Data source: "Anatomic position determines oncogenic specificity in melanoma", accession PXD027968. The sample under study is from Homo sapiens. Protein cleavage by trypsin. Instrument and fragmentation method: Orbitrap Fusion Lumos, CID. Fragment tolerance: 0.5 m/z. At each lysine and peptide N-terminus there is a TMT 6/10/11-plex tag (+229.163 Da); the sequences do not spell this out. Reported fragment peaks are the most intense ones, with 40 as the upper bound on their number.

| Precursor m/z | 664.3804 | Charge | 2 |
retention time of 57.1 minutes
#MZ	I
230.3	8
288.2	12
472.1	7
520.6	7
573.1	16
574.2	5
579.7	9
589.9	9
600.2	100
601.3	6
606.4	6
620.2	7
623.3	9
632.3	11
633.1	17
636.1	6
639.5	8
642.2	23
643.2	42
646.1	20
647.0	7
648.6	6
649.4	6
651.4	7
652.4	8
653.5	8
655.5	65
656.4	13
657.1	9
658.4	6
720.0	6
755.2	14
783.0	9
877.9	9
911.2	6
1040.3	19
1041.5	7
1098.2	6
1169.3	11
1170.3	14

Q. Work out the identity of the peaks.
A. 288.2: y(2) +LR, 658.4: y(5) +IQE, 755.2: y(6) +P, 472.1: b(3) +NGA, 573.1: b(4) +T, 783.0: b(6) +PI, 911.2: b(7) +Q, 1040.3: b(8) +E, 642.2: a(5), 655.5: precursor-H2O++, 574.2: b(4) M+1, 1041.5: b(8) M+1

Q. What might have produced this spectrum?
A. NGATPIQELR
Conf.: 99%

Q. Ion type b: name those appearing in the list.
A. b3, b4, b6, b7 and b8.